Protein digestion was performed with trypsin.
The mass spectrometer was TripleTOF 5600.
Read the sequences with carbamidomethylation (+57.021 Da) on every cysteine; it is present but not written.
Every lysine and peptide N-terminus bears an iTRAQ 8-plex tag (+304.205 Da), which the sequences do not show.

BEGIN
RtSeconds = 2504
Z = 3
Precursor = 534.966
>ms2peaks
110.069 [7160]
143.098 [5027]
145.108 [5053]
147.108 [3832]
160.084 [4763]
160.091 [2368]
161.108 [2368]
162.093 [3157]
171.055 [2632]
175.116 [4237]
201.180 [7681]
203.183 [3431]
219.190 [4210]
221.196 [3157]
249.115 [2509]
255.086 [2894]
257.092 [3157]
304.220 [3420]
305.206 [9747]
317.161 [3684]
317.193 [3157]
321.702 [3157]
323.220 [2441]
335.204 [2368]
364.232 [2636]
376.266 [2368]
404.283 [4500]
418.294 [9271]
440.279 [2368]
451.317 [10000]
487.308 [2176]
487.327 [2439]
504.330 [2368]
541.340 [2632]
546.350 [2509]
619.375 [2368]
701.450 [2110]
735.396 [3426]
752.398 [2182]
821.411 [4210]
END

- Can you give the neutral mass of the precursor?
  1601.876 Da, the result of (m/z minus 1.00728) times 3.

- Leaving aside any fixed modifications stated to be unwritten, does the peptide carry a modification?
  No reportable modification.

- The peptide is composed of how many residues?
  The peptide is 11 residues long.

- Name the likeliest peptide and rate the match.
  VHQLAEEFGLR (very likely)

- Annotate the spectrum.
  110.07 -> H immonium; 175.12 -> y1; 335.20 -> b3 2+; 404.28 -> b1; 541.34 -> b2; 821.41 -> y7

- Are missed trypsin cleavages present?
  The peptide contains none.